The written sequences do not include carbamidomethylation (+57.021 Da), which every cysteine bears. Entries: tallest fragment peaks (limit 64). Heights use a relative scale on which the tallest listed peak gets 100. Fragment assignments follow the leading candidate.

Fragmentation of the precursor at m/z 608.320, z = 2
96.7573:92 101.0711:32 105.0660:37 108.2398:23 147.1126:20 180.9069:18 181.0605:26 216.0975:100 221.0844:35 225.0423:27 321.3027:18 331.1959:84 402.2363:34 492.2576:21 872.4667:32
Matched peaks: 147.1126: y1, 331.1959: y3, 402.2363: y4, 872.4667: y9, 216.0975: b2, 492.2576: y10-NH3++, 101.0711: Q immonium
Proposed sequence: SQQTAQVAAPSK
Conf.: 90%
Modifications: none; Elemental formula: C50H86N16O19; Observed mass: 1214.625 Da

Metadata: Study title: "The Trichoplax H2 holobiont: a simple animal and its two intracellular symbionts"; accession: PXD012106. Sample organism: Trichoplax sp. H2. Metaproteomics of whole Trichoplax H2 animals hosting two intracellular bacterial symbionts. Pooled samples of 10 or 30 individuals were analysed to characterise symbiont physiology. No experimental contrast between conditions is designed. Sample conditions: material: whole animals. The protease used was trypsin. MS/MS on Q Exactive, fragmentation by HCD.